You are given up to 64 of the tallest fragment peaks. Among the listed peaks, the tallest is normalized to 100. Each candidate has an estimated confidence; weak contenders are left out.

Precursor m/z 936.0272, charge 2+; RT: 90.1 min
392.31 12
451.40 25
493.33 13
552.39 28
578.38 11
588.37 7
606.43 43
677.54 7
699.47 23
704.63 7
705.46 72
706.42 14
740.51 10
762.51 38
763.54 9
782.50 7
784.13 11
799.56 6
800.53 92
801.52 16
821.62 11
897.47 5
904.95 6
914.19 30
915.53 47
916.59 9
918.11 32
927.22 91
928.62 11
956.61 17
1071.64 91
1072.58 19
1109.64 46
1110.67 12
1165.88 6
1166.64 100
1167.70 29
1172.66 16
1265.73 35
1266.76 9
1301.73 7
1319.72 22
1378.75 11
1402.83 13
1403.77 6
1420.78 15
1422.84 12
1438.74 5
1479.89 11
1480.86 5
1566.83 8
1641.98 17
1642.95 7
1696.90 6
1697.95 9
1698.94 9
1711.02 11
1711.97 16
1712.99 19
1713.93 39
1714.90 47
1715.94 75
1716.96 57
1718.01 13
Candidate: [+304.2071]-STLVGH[+57.0215]DTFTK[+304.2071] 90%
PTMs: a TMTpro tag on the N-terminus, carbamidomethylation on H6 and a TMTpro tag on K11
Chemical formula: C71[13C]14H137N17[15N]4O25
Calculated monoisotopic mass: 1870.0446 Da
Neutral mass: 1870.040 Da
Residues the ladder does not order: none
Peak identities:
392.31 12 b1
451.40 25 y1
493.33 13 b2
552.39 28 y2
578.38 11 a3
588.37 7 b3-H2O
606.43 43 b3
677.54 7 a4
699.47 23 y3
704.63 7 ?
705.46 72 b4
706.42 14 b4 M+1
740.51 10 y10++
762.51 38 b5
763.54 9 b5 M+1
782.50 7 y4-H2O
784.13 11 ?
799.56 6 ?
800.53 92 y4
801.52 16 y4 M+1
821.62 11 ?
897.47 5 y5-H2O
904.95 6 ?
914.19 30 ?
915.53 47 y5
916.59 9 y5 M+1
918.11 32 ?
927.22 91 p-H2O++
928.62 11 a6
956.61 17 b6
1071.64 91 b7
1072.58 19 b7 M+1
1109.64 46 y6
1110.67 12 y6 M+1
1165.88 6 ?
1166.64 100 y7
1167.70 29 y7 M+1
1172.66 16 b8
1265.73 35 y8
1266.76 9 y8 M+1
1301.73 7 b9-H2O
1319.72 22 b9
1378.75 11 y9
1402.83 13 b10-H2O
1403.77 6 ?
1420.78 15 b10
1422.84 12 ?
1438.74 5 ?
1479.89 11 y10
1480.86 5 y10 M+1
1566.83 8 ?
1641.98 17 ?
1642.95 7 ?
1696.90 6 ?
1697.95 9 ?
1698.94 9 ?
1711.02 11 ?
1711.97 16 ?
1712.99 19 ?
1713.93 39 ?
1714.90 47 ?
1715.94 75 ?
1716.96 57 ?
1718.01 13 ?

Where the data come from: The biological source of the sample is Homo sapiens. Experimental condition: strain: HEK293A; material: cells; extract: streptavidin pulldown of biotinylated proteins; multiplexed conditions: Galphaq(Q209L)-TurboID, Galphaq(wild type)-TurboID, TurboID-CaaX control. For digestion, trypsin was used. Data were collected with CID fragmentation on Orbitrap Fusion. Low-resolution MS/MS; allow 0.5 m/z on fragment masses.